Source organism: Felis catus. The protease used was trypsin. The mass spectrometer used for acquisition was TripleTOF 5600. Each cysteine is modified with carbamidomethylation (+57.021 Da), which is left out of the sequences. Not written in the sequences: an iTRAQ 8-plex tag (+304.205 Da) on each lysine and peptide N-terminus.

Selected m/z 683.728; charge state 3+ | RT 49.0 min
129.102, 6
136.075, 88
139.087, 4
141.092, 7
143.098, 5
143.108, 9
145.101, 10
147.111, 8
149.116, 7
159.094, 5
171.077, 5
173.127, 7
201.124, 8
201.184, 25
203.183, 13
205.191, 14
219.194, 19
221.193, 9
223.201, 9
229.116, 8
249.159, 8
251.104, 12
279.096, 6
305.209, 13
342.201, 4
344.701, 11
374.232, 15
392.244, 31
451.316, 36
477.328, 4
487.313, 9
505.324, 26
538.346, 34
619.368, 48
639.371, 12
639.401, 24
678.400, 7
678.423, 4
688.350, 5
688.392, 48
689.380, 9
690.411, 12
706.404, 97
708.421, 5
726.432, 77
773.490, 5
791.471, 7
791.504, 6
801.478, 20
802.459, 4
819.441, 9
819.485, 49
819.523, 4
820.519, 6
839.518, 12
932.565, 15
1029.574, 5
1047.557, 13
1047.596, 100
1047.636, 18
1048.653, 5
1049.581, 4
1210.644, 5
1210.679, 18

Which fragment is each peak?
y1 +K = 451.316 | y2 +S = 538.346 | y3 +T = 639.401 | y4 +S = 726.432 | y5 +I = 839.518 | b1 +S = 392.244 | b2 +I = 505.324 | b3 +N = 619.368 | b4 +S = 706.404 | b5 +I = 819.485 | b6 +L = 932.565 | b7 +D = 1047.596 | b8 +Y = 1210.679 | y4-H2O = 708.421 | b2-H2O = 487.313 | b4-H2O = 688.392 | b4-NH3 = 689.380 | b5-H2O = 801.478 | b5-NH3 = 802.459 | b7-H2O = 1029.574 | a2 = 477.328 | int. SI-CO = 173.127 | int. SI = 201.124 | int. LD = 229.116 | int. DY-CO = 251.104 | int. DY = 279.096 | int. ILD = 342.201 | immonium Y = 136.075 | intact tag = 305.209

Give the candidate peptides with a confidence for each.
  SINSILDYISTSK (99%)